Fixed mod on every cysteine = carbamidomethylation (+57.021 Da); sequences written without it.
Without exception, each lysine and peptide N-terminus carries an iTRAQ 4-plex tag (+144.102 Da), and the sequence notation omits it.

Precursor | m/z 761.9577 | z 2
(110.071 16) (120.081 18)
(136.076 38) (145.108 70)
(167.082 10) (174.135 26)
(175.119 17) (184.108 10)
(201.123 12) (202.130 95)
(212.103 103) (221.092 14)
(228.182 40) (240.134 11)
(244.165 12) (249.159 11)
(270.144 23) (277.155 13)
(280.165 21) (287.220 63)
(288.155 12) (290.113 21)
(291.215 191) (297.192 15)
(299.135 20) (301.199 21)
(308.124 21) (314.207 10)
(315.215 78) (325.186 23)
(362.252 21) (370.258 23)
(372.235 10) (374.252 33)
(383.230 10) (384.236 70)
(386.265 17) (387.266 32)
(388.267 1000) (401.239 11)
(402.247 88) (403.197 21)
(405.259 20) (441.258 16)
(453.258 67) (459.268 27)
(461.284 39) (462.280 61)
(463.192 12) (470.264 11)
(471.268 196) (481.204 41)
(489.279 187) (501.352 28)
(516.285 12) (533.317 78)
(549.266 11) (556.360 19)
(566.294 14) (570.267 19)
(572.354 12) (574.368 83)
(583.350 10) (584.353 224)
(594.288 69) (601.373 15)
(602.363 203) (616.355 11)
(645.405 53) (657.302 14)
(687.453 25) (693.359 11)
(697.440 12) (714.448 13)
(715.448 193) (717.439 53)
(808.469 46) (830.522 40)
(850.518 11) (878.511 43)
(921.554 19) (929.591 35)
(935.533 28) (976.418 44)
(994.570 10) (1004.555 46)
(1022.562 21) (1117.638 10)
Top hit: GLSSLLYGSIPK
Match confidence: confident
Competing matches: none
Modified residues: only the fixed ones
Chemical formula: C65[13C]6H119N15[15N]2O19
Calculated mass: 1521.9010 Da
Matched intensity: 74%
Bond coverage: 11 of 11
Taxon: Mus musculus
Measured neutral mass: 1521.901 Da
Stretches of unproven order: none
Annotated peaks: y1 (291.215) | y2 (388.267) | y3 (501.352) | y5 (645.405) | y6 (808.469) | y7 (921.554) | y7^2 (461.284) | b1 (202.130) | b2 (315.215) | b3 (402.247) | b4 (489.279) | b5 (602.363) | b6 (715.448) | b7 (878.511) | b8 (935.533) | b9 (1022.562) | y2-H2O (370.258) | b3-H2O (384.236) | b4-H2O (471.268) | b5-H2O (584.353) | b6-H2O (697.440) | b9-H2O (1004.555) | b10-H2O (1117.638) | a1 (174.135) | a2 (287.220) | a3 (374.252) | a5 (574.368) | a6 (687.453) | a7 (850.518) | a9 (994.570) | int(LS) (201.123) | int(YG) (221.092) | int(LY-CO) (249.159) | int(LSS-H2O) (270.144) | int(LY) (277.155) | int(LSS) (288.155) | int(YGS-H2O) (290.113) | int(YGS) (308.124) | int(SLL) (314.207) | int(LSSL) (401.239) | immonium Y (136.076) | tag ion (145.108)

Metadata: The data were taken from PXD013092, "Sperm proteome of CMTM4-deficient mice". Organism(s): Mus musculus. Sample details: material: sperm; itraq mix: Cmtm4 knockout and wild type. Proteins were subjected to digestion with trypsin. Source instrument: Q Exactive.